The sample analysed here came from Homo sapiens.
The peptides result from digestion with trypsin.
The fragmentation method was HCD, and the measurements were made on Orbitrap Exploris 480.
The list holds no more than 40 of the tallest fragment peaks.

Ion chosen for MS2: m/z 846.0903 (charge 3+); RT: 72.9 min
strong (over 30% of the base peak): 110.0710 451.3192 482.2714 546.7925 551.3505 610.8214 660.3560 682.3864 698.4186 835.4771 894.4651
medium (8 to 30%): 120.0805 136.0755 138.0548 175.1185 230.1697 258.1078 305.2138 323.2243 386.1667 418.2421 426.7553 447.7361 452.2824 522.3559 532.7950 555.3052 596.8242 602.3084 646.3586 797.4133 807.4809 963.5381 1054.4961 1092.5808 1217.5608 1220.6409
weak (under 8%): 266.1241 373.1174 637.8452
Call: [TMTpro]-FVFHQEQVYC[Carbamidomethyl]PDC[Carbamidomethyl]AK[TMTpro]
Reliability: high
Alternatives: none in contention
Error: -1.8 ppm | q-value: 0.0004 | Neutral mass: 2535.249 Da | Order taken from the database: none
Fragment matches:
| m/z | ion |
|---|---|
| 110.0710 | imm H |
| 120.0805 | imm F |
| 136.0755 | imm Y |
| 258.1078 | internal QE |
| 266.1241 | internal HQ |
| 305.2138 | cleaved tag |
| 373.1174 | internal C[Carbamidomethyl]PD |
| 386.1667 | internal QEQ |
| 418.2421 | b4++ |
| 447.7361 | y5++ |
| 451.3192 | y1 |
| 452.2824 | b1 |
| 482.2714 | b5++ |
| 522.3559 | y2 |
| 546.7925 | b6++ |
| 551.3505 | b2 |
| 602.3084 | b7-NH3++ |
| 610.8214 | b7++ |
| 660.3560 | b8++ |
| 682.3864 | y3 |
| 698.4186 | b3 |
| 797.4133 | y4 |
| 807.4809 | a4 |
| 835.4771 | b4 |
| 894.4651 | y5 |
| 963.5381 | b5 |
| 1054.4961 | y6 |
| 1092.5808 | b6 |
| 1217.5608 | y7 |
| 1220.6409 | b7 |